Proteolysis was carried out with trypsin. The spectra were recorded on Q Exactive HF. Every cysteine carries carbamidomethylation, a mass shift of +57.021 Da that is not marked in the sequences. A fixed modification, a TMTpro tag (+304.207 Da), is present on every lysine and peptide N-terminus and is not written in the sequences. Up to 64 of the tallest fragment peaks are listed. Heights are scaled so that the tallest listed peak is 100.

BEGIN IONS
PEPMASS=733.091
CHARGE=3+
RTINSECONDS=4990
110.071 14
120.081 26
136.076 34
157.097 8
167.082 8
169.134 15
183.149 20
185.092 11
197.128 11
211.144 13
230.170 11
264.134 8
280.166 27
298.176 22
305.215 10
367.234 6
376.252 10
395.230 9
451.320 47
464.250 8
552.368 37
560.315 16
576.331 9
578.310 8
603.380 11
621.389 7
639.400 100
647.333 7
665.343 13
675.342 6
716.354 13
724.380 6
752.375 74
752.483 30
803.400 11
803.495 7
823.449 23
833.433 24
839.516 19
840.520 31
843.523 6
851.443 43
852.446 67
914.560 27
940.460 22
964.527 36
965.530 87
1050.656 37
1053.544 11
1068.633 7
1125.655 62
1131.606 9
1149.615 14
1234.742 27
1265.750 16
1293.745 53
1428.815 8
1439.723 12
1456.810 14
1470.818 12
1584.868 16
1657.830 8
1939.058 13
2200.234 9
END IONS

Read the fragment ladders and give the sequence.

With a charge of 3+, the precursor at m/z 733.091 amounts to 2196.251 Da as a neutral molecule.

For the y series, read from the C-terminus and start from water plus a proton (19.018):
y1 451.320: +432.302 = K(+304.21)
y2 552.368: +101.048 = T
y3 639.400: +87.032 = S
y4 752.483: +113.083 = L/I
y5 839.516: +87.033 = S
Spacing between the final y ion and MH+: 1357.74 = an unassigned stretch

b-ion ladder, read starting at the N-terminus, from a single proton (1.007):
b1 376.252: +375.245 = A with the terminal +304.21
b3 578.310: +202.058 = possibly A + M, or D + S (order not shown)
b4 665.343: +87.033 = S
b5 752.375: +87.032 = S
b6 851.443: +99.068 = V
b7 964.527: +113.084 = L/I

Between the cleavages of b 964.527 and y 839.516, by the precursor mass: 394.22 = an unassigned stretch

Partial sequence: A[202.058 Da]SSVL[394.22 Da]SLSTK. L = Leu or Ile.

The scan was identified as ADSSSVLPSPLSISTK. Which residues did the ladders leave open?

DS accounts for the 202.058 gap (calc. 202.059).
PSPL accounts for the 394.22 gap (calc. 394.222).
Its calculated mass is 2196.250 Da, and the precursor gives 2196.251.

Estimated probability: 99%
Peak annotations: 280.166 int LPS-H2O; 298.176 int LPS; 305.215 cleaved tag; 376.252 b1; 395.230 int LPSP; 451.320 y1; 552.368 y2; 578.310 b3; 621.389 y3-H2O; 639.400 y3; 647.333 b4-H2O; 665.343 b4; 724.380 a5; 752.375 b5; 752.483 y4; 823.449 a6; 833.433 b6-H2O; 839.516 y5; 851.443 b6; 964.527 b7